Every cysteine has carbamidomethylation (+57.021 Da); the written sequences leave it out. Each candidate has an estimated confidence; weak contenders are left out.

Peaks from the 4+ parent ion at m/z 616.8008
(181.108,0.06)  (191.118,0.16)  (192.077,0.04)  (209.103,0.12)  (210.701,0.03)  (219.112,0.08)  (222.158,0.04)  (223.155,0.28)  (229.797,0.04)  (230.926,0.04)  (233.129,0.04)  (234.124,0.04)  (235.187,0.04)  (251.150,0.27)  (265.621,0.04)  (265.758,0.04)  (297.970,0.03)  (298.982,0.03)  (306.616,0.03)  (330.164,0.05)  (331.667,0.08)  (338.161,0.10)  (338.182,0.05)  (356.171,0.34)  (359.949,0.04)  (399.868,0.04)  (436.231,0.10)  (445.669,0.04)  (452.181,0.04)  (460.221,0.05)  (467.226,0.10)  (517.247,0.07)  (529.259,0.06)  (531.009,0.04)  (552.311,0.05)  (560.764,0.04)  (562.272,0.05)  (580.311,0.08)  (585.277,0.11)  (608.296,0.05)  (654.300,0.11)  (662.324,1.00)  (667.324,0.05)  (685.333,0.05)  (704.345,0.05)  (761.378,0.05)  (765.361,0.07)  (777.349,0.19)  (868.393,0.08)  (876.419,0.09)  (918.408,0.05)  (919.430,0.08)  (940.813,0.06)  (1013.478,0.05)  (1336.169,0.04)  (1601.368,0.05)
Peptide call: FAHLSELHCDKLHVDPENFR (strong, 90%)
Formula: C109H162N32O32S | Error: -0.5 ppm | Share of listed intensity explained: 67% | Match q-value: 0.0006 | Measured neutral mass: 2463.174 Da
Peak labels: 662.324: y5, 356.171: b3, 223.155: internal HL-CO, 251.150: internal HL, 777.349: y6, 191.118: a2, 209.103: internal AH, 436.231: y3, 467.226: internal HLSE, 338.161: b3-H2O, 876.419: y7, 219.112: b2, 331.667: y5(2+), 765.361: y12(2+), 517.247: internal CDKL, 181.108: internal AH-CO, 562.272: y18(4+), 685.333: b6, 330.164: internal LSE, 338.182: internal HLS, 1013.478: y8, 667.324: b6-H2O

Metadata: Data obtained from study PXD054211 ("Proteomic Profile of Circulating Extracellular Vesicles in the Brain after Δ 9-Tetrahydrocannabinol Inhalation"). Sample organism: Rattus norvegicus. Protease used: trypsin. Measurements were performed with Q Exactive HF-X as the instrument.